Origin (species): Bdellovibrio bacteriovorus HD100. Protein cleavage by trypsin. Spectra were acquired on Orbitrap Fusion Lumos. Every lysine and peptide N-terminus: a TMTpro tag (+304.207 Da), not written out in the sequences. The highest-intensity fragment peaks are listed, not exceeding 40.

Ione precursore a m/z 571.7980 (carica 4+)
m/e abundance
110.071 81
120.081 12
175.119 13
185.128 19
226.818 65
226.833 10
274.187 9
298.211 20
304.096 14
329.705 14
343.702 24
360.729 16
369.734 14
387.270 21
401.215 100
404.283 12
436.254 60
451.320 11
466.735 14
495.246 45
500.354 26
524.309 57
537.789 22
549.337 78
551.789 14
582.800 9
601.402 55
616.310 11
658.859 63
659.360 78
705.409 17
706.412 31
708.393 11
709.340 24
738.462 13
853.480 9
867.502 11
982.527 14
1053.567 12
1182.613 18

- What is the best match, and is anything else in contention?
  MLHDMGIEADEHTLIVR - almost certain

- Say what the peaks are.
  110.071 is immonium H; 175.119 is y1; 274.187 is y2; 304.096 is int. DMG; 343.702 is b3++; 360.729 is y6-H2O++; 369.734 is y6++; 387.270 is y3; 401.215 is b4++; 436.254 is b1; 466.735 is b5++; 495.246 is b6++; 500.354 is y4; 549.337 is b2; 551.789 is b7++; 582.800 is y10-H2O++; 601.402 is y5; 616.310 is b8++; 709.340 is b10++; 738.462 is y6; 867.502 is y7; 982.527 is y8; 1053.567 is y9; 1182.613 is y10

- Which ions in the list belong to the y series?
  y1, y2, y3, y4, y5, y6, y7, y8, y9 and y10.

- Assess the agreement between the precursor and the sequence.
  The calculated m/z equals 571.7992; accordingly, the error equals -2.1 ppm.

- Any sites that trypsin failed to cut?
  None.